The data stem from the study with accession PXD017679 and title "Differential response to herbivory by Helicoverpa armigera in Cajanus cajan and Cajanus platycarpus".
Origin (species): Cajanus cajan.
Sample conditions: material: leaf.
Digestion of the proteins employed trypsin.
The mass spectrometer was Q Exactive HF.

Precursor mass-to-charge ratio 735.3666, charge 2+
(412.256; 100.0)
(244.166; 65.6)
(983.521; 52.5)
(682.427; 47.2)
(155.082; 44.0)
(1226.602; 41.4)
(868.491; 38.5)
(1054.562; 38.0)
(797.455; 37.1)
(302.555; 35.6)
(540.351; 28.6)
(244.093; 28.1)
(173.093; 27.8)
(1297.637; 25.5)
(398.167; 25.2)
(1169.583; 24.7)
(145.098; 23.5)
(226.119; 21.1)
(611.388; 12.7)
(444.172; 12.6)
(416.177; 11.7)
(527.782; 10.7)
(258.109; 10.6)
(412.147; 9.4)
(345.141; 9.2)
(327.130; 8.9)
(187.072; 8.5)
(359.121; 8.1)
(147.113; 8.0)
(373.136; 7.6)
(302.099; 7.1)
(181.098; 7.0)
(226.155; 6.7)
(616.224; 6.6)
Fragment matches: 412.256: y4, 244.166: y2, 983.521: y10, 682.427: y7, 155.082: b2-H2O, 1226.602: y13, 868.491: y9, 1054.562: y11, 797.455: y8, 540.351: y5, 244.093: internal AGD, 173.093: b2, 1297.637: y14, 398.167: b5-H2O, 1169.583: y12, 145.098: a2, 226.119: b3-H2O, 611.388: y6, 416.177: b5, 527.782: y11^2+, 258.109: internal ADA, 345.141: internal TAGD, 187.072: internal DA, 359.121: internal GDAD, 147.113: y1, 373.136: internal DADA, 302.099: internal DAD, 226.155: y2-H2O
Top candidate: ATAGDADADAAKPAPK
Certainty: 99%
Matched intensity: 91% | Protein match: Plastid lipid-associated protein/fibrillin conserved domain-containing protein (KK1_039238, A0A151RAD9) | Location: 47-62 | Precursor neutral mass: 1468.719 Da | Specificity: one end was not made by the enzyme | Order not fixed by the main ion series: A1-T2, P13-A14